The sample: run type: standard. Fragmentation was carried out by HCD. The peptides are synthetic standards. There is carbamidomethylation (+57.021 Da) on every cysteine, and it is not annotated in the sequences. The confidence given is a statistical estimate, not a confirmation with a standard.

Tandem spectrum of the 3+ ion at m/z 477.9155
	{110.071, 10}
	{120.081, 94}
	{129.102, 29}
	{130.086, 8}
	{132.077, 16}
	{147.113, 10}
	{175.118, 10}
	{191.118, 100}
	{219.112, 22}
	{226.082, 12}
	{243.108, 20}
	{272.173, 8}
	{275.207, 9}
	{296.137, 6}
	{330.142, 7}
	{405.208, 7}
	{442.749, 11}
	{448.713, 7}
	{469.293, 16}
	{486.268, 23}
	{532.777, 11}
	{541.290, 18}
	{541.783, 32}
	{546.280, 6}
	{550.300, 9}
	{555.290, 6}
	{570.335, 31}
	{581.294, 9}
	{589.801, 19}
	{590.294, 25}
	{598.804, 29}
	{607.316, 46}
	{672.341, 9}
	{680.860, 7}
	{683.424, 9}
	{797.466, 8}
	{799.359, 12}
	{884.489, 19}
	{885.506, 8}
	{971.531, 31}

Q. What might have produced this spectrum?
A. {"AFNQSSNLTGHKK": "99%"}

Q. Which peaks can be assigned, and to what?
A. 191.118 = a2+ | 120.081 = imm F | 607.316 = y11++ | 541.783 = y10-NH3++ | 570.335 = y5+ | 971.531 = y9+ | 129.102 = y1-H2O+ | 598.804 = y11-NH3++ | 486.268 = y9++ | 219.112 = b2+ | 243.108 = internal NQ | 884.489 = y8+ | 541.290 = y10-H2O++ | 469.293 = y4+ | 442.749 = y8++ | 147.113 = y1+ | 110.071 = imm H | 550.300 = y10++ | 683.424 = y6+ | 672.341 = y12-NH3++ | 275.207 = y2+ | 797.466 = y7+ | 130.086 = y1-NH3+ | 680.860 = y12++ | 330.142 = internal NQS | 296.137 = internal TGH

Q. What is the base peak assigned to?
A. The signal at m/z 191.118 corresponds to a2+, namely the first 2 residues (AF), charge 1+, minus CO.

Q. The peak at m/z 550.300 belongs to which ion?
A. The ion y10++ accounts for m/z 550.300: the last 10 residues (QSSNLTGHKK), charge 2+.

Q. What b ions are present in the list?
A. b2.